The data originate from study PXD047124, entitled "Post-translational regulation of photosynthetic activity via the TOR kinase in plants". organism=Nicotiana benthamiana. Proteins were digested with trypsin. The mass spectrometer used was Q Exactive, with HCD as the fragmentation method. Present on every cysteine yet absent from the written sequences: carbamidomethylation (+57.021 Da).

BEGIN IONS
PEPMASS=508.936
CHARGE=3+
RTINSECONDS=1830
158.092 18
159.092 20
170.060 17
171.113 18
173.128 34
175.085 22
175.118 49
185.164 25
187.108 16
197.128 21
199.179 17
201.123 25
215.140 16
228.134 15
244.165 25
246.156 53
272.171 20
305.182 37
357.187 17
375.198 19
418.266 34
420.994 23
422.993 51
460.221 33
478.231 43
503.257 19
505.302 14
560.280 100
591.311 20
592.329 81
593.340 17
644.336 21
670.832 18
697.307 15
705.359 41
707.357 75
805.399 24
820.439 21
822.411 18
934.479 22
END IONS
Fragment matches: 305.182 = y3, 418.266 = y4, 505.302 = y5, 592.329 = y6, 707.357 = y7, 820.439 = y8, 934.479 = y9, 478.231 = b4, 591.311 = b5, 705.359 = b6, 201.123 = y2-NH3, 460.221 = b4-H2O, 503.257 = precursor-NH3+++
Match: KDFSINLDSSISAK
Certainty: 99%
Formula: C66H109N17O24
Calculated mass: 1523.7831 Da
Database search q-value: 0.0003
Neutral mass: 1523.786 Da